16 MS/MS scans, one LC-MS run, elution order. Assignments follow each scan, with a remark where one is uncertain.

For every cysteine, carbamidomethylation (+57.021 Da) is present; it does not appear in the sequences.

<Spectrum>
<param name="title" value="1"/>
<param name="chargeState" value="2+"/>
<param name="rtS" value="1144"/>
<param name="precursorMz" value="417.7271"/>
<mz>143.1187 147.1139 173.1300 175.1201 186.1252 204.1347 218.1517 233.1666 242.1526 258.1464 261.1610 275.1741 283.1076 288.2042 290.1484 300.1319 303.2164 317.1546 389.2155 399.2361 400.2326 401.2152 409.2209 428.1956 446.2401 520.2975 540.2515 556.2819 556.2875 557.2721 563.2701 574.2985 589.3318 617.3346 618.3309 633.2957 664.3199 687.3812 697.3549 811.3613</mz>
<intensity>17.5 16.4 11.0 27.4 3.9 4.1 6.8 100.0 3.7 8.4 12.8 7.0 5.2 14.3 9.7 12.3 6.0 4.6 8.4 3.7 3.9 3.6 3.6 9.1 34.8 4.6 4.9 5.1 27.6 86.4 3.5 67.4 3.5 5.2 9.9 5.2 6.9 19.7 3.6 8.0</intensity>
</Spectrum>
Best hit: FIQGNQK
ID confidence: confident, 99%
Monoisotopic mass: 833.4396 Da | Protein match: Unconventional myosin-Ib (MYO1B, O43795) | Protein positions: 1110-1116
Interpreted peaks:
147.1139  y1
233.1666  a2
242.1526  internal IQ
258.1464  y2-NH3
261.1610  b2
275.1741  y2
300.1319  internal QGN
389.2155  b3
409.2209  precursor-NH3^2
446.2401  b4
557.2721  y5-NH3
574.2985  y5
687.3812  y6

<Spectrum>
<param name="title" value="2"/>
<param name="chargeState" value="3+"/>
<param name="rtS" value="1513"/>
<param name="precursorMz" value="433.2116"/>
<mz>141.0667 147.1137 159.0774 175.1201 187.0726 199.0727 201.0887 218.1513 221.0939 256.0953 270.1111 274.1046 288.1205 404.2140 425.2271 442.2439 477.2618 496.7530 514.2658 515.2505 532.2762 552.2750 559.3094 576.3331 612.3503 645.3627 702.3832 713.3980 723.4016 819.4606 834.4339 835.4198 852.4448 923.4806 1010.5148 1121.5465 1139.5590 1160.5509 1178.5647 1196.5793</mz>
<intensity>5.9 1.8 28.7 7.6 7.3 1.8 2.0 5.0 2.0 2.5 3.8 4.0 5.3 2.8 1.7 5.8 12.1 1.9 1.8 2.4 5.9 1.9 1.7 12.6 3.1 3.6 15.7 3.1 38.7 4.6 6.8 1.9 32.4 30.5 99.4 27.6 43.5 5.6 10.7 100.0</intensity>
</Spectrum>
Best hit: TGELYTWGWGK
ID confidence: tentative, 45%
Interpreted peaks:
141.0667  b2-H2O
147.1137  y1
159.0774  b2
187.0726  internal GE
270.1111  b3-H2O
288.1205  b3
496.7530  y8-H2O^2
1010.5148  y8
1121.5465  y9-H2O
1139.5590  y9
1178.5647  y10-H2O
1196.5793  y10

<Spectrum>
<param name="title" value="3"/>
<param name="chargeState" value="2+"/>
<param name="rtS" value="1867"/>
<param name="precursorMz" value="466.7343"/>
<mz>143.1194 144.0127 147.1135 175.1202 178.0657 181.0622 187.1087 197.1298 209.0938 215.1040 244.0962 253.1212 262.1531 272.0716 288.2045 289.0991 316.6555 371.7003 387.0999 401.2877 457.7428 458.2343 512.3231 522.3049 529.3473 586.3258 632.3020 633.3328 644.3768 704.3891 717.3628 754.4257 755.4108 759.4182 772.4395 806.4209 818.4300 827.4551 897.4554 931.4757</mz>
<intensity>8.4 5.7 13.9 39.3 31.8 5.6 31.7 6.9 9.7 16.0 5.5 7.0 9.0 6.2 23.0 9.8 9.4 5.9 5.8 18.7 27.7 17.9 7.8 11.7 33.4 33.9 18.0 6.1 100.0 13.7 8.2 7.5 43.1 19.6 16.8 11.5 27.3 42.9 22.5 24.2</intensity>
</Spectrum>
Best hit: CQDQLLR
ID confidence: confident, 99%
Monoisotopic mass: 931.4546 Da | Protein match: Nuclear receptor-interacting protein 2 (NRIP2, Q9BQI9) | Protein positions: 166-172
Interpreted peaks:
175.1202  y1
244.0962  internal QD
272.0716  b2-NH3
288.2045  y2
289.0991  b2
387.0999  b3-NH3
401.2877  y3
512.3231  y4-NH3
529.3473  y4
644.3768  y5
754.4257  y6-H2O
755.4108  y6-NH3
772.4395  y6

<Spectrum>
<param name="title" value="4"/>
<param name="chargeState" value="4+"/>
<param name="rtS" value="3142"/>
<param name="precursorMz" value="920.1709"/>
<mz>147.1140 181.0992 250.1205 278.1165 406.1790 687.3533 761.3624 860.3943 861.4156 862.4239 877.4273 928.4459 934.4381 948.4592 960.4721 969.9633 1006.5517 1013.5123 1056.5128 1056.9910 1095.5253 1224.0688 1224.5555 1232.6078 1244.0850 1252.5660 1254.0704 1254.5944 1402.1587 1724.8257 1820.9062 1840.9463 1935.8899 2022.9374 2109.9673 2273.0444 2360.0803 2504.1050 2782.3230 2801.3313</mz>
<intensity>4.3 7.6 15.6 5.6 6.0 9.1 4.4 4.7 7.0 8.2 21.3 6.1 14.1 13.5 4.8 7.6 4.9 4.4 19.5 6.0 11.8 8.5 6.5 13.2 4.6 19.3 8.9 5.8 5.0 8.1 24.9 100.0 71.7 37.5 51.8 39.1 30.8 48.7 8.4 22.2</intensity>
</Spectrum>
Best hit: NYQSSSPLPTVGSSYSSPDYSLQHFSSSPESQAR
ID confidence: fairly confident, 90%
Monoisotopic mass: 3676.6554 Da | Protein match: Tensin-1 (TNS1, Q9HBL0) | Protein positions: 1234-1267
Interpreted peaks:
250.1205  a2
278.1165  b2
406.1790  b3
687.3533  y6
860.3943  b8-NH3
861.4156  y8
862.4239  y15^2
877.4273  b8
934.4381  y26^3
948.4592  y9
1095.5253  y10
1224.0688  y22^2
1252.5660  y23^2
1724.8257  b17-H2O
1935.8899  y17
2022.9374  y18
2109.9673  y19
2273.0444  y20
2360.0803  y21
2504.1050  y23
2801.3313  y26

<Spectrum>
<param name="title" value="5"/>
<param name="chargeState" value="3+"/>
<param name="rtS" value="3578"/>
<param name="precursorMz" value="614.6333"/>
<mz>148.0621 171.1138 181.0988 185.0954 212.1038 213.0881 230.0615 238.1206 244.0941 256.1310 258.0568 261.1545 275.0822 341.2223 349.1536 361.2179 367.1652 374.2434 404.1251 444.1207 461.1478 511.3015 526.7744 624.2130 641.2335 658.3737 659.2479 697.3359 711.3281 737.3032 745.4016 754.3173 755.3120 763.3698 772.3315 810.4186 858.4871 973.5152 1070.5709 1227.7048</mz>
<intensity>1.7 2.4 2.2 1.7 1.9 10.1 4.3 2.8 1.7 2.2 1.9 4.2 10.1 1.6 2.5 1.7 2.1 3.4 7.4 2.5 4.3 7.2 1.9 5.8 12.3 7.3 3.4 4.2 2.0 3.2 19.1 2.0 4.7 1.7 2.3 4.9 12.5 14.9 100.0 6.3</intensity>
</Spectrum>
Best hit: CNEGPTLPDISFHLGGK
ID confidence: confident, 99%
Monoisotopic mass: 1840.8778 Da | Protein match: Renin (REN, P00797) | Protein positions: 325-341
Interpreted peaks:
171.1138  internal LG
213.0881  internal PD
238.1206  internal GPT-H2O
244.0941  internal NE
256.1310  internal GPT
258.0568  b2-NH3
261.1545  y3
275.0822  b2
374.2434  y4
404.1251  b3
444.1207  b4-NH3
461.1478  b4
511.3015  y5
641.2335  b6-H2O
658.3737  y6
659.2479  b6
697.3359  internal PDISFH
745.4016  y7
754.3173  b7-H2O
755.3120  b7-NH3
772.3315  b7
858.4871  y8
973.5152  y9
1070.5709  y10

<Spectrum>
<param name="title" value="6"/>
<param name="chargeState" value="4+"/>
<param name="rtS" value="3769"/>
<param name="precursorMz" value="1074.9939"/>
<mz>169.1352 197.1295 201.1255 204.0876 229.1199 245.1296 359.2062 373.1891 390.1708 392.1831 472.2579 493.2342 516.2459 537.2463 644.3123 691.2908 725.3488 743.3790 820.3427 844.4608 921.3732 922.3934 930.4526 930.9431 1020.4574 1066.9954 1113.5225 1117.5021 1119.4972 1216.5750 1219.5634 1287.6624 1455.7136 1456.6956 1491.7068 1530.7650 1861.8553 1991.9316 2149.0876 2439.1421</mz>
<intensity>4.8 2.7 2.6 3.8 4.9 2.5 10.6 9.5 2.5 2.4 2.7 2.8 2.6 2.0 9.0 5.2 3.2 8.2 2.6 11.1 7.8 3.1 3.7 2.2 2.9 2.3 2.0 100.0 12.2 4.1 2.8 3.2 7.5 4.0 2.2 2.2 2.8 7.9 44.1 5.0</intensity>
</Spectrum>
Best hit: VEYTPYEEGLHSVDVTYDGSPVPSSPFQVPVTEGCDPSR
ID confidence: fairly confident, 90%
Monoisotopic mass: 4295.9481 Da | Protein match: Filamin-A (FLNA, P21333) | Protein positions: 1319-1357
Interpreted peaks:
169.1352  internal PV-CO
197.1295  internal PV
201.1255  a2
229.1199  b2
245.1296  y2-NH3
359.2062  y3
373.1891  internal PFQ
390.1708  internal PYE
392.1831  b3
472.2579  internal PFQV
493.2342  b4
516.2459  internal PSSPF
644.3123  internal PSSPFQ
691.2908  y6
820.3427  y7
921.3732  y8
930.4526  y17^2
1020.4574  y9
1117.5021  y10
1216.5750  y11
1219.5634  b22^2
1491.7068  y13

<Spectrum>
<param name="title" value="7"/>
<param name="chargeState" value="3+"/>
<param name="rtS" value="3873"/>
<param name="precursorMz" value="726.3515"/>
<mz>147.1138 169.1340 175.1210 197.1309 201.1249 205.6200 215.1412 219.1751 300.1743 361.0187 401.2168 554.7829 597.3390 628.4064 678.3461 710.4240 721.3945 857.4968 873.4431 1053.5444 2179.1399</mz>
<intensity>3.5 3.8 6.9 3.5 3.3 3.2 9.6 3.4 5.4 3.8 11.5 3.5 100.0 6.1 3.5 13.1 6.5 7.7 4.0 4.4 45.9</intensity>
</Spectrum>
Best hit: EIVETWDESSGSFLPVPER
ID confidence: fairly confident, 90%
Monoisotopic mass: 2176.0324 Da | Protein match: Collagen alpha-1(VII) chain (COL7A1, Q02388) | Protein positions: 1958-1976
Interpreted peaks:
169.1340  internal PV-CO
175.1210  y1
197.1309  internal PV
215.1412  a2
401.2168  y3
597.3390  y5
710.4240  y6
857.4968  y7

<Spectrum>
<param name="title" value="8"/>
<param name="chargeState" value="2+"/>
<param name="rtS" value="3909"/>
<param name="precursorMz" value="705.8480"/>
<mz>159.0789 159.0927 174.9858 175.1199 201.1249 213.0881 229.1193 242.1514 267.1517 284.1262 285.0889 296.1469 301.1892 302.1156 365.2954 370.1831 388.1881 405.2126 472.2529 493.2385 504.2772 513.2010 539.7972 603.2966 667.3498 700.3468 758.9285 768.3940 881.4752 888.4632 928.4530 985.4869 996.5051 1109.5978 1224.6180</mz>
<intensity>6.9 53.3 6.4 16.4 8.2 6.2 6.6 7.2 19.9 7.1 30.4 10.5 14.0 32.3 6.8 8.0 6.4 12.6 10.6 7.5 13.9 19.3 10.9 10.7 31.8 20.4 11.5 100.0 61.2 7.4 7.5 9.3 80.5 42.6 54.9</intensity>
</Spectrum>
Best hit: WDLDLTYVTER
ID confidence: confident, 99%
Monoisotopic mass: 1409.6827 Da | Protein match: Tensin-2 (TNS2, Q63HR2) | Protein positions: 129-139
Interpreted peaks:
159.0927  W immonium
175.1199  y1
201.1249  internal VT
229.1193  internal DL
302.1156  b2
388.1881  y3-NH3
405.2126  y3
504.2772  y4
667.3498  y5
768.3940  y6
881.4752  y7
996.5051  y8
1109.5978  y9
1224.6180  y10

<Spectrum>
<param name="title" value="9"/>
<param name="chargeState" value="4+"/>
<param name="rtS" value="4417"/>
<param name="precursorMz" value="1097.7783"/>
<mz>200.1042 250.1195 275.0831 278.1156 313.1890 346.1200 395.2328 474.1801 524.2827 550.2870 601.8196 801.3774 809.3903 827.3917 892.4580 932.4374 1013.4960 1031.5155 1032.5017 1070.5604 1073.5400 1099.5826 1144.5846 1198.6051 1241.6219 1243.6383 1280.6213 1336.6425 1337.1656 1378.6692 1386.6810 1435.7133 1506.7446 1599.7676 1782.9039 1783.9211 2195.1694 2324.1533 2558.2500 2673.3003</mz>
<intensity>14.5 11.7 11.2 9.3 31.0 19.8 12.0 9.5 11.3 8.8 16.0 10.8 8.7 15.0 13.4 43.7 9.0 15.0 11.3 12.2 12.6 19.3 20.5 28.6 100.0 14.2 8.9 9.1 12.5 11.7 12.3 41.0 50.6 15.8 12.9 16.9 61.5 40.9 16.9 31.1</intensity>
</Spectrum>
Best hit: QALVEFEDVLGACNAVNYAADNQIYIAGHPAFVNYSTSQK
ID confidence: fairly confident, 90%
Monoisotopic mass: 4387.0856 Da | Protein match: Heterogeneous nuclear ribonucleoprotein L (HNRNPL, P14866) | Protein positions: 139-178
Interpreted peaks:
200.1042  b2
250.1195  internal NY-CO
275.0831  internal CN
278.1156  internal NY
313.1890  b3
346.1200  internal ACN
395.2328  b4-NH3
524.2827  b5-NH3
550.2870  y5
809.3903  y7-H2O
827.3917  y7
932.4374  b8
1013.4960  b9-H2O
1031.5155  b9
1073.5400  y9
1144.5846  b10
1241.6219  y11
1336.6425  y24^2
1378.6692  y12
1435.7133  y13
1506.7446  y14
1599.7676  b15-H2O
1782.9039  y16
1783.9211  y16+i
2324.1533  y21
2558.2500  y23

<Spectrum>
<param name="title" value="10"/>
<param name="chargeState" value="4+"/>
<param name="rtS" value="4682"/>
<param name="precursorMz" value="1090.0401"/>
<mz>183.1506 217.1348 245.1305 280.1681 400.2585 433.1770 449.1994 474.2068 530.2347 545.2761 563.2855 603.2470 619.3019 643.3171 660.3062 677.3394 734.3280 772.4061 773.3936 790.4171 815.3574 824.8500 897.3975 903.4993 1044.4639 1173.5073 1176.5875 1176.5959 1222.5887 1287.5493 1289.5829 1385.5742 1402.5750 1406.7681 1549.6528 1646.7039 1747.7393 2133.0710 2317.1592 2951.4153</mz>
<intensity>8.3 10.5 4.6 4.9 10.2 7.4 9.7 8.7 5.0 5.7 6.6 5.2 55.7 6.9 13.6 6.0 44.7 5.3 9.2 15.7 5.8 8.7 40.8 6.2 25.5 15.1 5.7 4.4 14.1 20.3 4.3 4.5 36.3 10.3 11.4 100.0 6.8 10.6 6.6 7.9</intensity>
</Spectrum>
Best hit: LLEPHCFPLSLVPTEFCPSPPALKDGFVQDEGTMFPVGK
ID confidence: tentative, 60%
Interpreted peaks:
400.2585  y4
545.2761  b9-H2O^2
1176.5875  b10-H2O
1406.7681  b12
2133.0710  y20
2317.1592  y22
2951.4153  y27
Probable second peptide in the scan: TAGYGINILGM[+15.9949]DPLSTPFDNEFYNGLCNR (3+), giving b6 563.2855, y5 619.3019, b8 790.4171, b9 903.4993, b12 1222.5887

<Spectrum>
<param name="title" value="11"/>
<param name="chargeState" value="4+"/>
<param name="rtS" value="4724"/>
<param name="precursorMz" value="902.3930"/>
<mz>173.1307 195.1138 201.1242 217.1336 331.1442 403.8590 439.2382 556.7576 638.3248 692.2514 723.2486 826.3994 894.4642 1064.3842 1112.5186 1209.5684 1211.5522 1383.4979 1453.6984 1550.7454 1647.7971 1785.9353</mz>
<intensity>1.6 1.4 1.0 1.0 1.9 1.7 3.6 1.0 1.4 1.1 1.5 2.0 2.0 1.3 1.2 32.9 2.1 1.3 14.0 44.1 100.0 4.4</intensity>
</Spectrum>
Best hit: TVSDCCPDFWDFCLGVPPPFPPIQGCMHGGR
ID confidence: fairly confident, 90%
Monoisotopic mass: 3605.5447 Da | Protein match: Tubulointerstitial nephritis antigen-like (TINAGL1, Q9GZM7) | Protein positions: 80-110
Interpreted peaks:
173.1307  a2
195.1138  internal PP
201.1242  b2
331.1442  internal CLG
403.8590  y11^3
439.2382  internal PPPF
556.7576  y10^2
723.2486  b6
1064.3842  b9-H2O
1112.5186  y10
1209.5684  y11
1383.4979  b11
1453.6984  y13
1550.7454  y14
1647.7971  y15

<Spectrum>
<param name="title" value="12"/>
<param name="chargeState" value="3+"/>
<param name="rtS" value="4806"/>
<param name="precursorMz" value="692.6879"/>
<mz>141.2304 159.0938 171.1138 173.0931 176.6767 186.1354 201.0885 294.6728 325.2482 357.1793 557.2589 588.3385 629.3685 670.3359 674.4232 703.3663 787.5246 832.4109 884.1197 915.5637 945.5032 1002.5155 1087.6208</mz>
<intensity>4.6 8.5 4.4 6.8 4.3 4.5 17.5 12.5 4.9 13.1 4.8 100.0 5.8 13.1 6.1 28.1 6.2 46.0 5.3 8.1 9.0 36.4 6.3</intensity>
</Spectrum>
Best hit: AELDQLLSGFGLEDPGSSLK
ID confidence: fairly confident, 90%
Monoisotopic mass: 2075.0423 Da | Protein match: Tensin-3 (TNS3, Q68CZ2) | Protein positions: 423-442
Interpreted peaks:
171.1138  internal GL
173.0931  a2
201.0885  b2
294.6728  y6^2
357.1793  internal LDQ
557.2589  b5
588.3385  y6
703.3663  y7
832.4109  y8
945.5032  y9
1002.5155  y10

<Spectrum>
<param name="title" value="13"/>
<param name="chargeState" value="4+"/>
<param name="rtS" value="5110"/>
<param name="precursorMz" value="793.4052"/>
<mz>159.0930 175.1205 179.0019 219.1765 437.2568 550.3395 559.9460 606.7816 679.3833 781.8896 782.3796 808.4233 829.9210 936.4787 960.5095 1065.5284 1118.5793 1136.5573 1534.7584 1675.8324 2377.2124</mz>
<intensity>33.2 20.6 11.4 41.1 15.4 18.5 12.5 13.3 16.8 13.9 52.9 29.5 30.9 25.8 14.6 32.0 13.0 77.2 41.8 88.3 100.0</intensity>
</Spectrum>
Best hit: QAMLGQVHEVPEGWLIFVAEQEELYVR
ID confidence: fairly confident, 90%
Monoisotopic mass: 3169.5907 Da | Protein match: Collagen alpha-1(XVIII) chain (COL18A1, P39060) | Protein positions: 1452-1478
Interpreted peaks:
159.0930  W immonium
175.1205  y1
437.2568  y3
550.3395  y4
679.3833  y5
781.8896  b14^2
808.4233  y6
829.9210  b15-NH3^2
936.4787  y7
1065.5284  y8
1136.5573  y9
1675.8324  b15

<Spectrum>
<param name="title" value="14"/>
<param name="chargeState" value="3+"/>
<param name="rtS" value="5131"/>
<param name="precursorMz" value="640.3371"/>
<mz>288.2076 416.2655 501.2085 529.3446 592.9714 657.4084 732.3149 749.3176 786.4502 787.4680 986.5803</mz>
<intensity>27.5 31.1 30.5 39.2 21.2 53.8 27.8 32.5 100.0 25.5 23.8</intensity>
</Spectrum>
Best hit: EELM[+15.9949]MVLASLEQLQIR
ID confidence: leaning, 75%
Close rivals: EELMM[+15.9949]VLASLEQLQIR [doubtful, 15%]
These differ only in where the modification sits.
Protein match: Laminin subunit alpha-5 (LAMA5, O15230) | Protein positions: 1781-1796
Interpreted peaks, taking the likeliest candidate:
288.2076  y2
416.2655  y3
501.2085  b4-H2O
529.3446  y4
657.4084  y5
749.3176  b6
786.4502  y6
986.5803  y8

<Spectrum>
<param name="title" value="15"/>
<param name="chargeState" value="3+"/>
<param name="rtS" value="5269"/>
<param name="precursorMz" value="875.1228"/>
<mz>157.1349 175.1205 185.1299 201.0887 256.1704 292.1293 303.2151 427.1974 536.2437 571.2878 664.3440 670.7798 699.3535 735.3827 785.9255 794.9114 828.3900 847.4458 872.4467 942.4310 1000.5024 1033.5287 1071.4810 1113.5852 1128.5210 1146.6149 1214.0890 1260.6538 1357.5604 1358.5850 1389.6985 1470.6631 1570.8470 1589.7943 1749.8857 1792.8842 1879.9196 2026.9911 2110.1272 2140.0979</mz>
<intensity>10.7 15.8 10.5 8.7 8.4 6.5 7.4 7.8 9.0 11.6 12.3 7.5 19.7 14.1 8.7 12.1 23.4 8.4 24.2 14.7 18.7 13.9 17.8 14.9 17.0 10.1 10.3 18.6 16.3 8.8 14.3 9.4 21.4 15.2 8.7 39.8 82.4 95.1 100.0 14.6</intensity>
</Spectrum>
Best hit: ALAEEPQNSLPDIVIWMLQGDKR
ID confidence: fairly confident, 90%
Monoisotopic mass: 2622.3476 Da | Protein match: Dysferlin (DYSF, O75923) | Protein positions: 781-803
Interpreted peaks:
157.1349  a2
175.1205  y1
185.1299  b2
256.1704  b3
303.2151  y2
427.1974  internal PQNS
785.9255  y13^2
847.4458  y7
1033.5287  y8
1146.6149  y9
1570.8470  y13
2110.1272  y18

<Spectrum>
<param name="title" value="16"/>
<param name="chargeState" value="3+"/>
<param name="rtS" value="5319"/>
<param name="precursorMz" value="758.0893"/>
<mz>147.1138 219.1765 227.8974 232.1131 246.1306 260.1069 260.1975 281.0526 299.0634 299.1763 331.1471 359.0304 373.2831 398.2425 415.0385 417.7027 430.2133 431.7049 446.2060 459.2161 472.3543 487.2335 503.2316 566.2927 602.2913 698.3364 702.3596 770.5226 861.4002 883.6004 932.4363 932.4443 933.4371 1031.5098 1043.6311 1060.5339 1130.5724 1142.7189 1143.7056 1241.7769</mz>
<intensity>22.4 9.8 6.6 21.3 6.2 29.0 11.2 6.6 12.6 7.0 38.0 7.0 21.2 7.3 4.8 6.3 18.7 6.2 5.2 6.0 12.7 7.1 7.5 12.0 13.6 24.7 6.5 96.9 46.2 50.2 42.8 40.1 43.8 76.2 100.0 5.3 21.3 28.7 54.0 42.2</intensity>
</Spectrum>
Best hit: CVAVGPGGYAVVVCIGQIVLLK
ID confidence: confident, 99%
Monoisotopic mass: 2271.2483 Da | Protein match: WD repeat-containing protein 1 (WDR1, O75083) | Protein positions: 412-433
Interpreted peaks:
147.1138  y1
232.1131  a2
260.1069  b2
260.1975  y2
331.1471  b3
373.2831  y3
398.2425  internal GQIV
430.2133  b4
446.2060  internal PGGYA
472.3543  y4
487.2335  b5
698.3364  b8
770.5226  y7
861.4002  b9
883.6004  y8
932.4363  b10
933.4371  b10+i
1031.5098  b11
1043.6311  y9
1130.5724  b12
1142.7189  y10
1241.7769  y11

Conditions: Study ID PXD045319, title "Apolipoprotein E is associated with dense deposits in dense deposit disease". The specimen is from Homo sapiens. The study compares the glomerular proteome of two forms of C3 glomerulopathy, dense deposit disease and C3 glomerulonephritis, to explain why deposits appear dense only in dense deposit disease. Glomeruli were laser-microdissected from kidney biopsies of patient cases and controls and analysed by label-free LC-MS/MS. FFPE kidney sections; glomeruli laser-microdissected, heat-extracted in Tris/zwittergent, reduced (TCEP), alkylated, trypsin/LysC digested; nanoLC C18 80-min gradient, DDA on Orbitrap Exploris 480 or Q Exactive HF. The protein sample was treated with trypsin for digestion.